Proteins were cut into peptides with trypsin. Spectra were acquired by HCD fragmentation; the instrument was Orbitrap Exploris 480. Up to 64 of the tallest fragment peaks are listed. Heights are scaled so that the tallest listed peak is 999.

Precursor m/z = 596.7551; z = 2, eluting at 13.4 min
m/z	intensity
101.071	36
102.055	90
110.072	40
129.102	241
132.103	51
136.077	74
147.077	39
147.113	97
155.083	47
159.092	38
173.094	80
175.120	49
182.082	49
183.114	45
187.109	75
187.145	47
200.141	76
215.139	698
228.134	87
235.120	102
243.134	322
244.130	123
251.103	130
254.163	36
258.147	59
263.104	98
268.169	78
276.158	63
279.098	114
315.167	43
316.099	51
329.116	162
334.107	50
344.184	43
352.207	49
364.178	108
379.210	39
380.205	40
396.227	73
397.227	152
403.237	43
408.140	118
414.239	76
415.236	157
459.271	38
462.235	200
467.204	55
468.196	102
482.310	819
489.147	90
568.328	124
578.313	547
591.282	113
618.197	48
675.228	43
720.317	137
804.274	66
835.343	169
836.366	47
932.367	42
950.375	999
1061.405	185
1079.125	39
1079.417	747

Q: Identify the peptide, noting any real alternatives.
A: IEDDEEWEK - 99%

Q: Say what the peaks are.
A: y(1) 147.113, y(2) 276.158, y(3) 462.235, y(4) 591.282, y(5) 720.317, y(6) 835.343, y(7) 950.375, y(8) 1079.417, b(2) 243.134, y(1)-H2O 129.102, y(2)-H2O 258.147, y(7)-H2O 932.367, y(8)-H2O 1061.405, a(2) 215.139, int(EDDE) 489.147, imm(E) 102.055, imm(W) 159.092

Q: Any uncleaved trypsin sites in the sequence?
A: None present.

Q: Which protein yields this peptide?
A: UPF0473 protein SAMN02745218_01290 (SAMN02745218_01290, A0A1M4Y9H8, Desulfofundulus australicus), residues 76 to 84; it is shared, with other genes numbering 2.

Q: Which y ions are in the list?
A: y1, y2, y3, y4, y5, y6, y7 and y8.

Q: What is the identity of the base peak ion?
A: Peak at m/z 950.375, assigned y(7): the last 7 residues (DDEEWEK), charge 1+.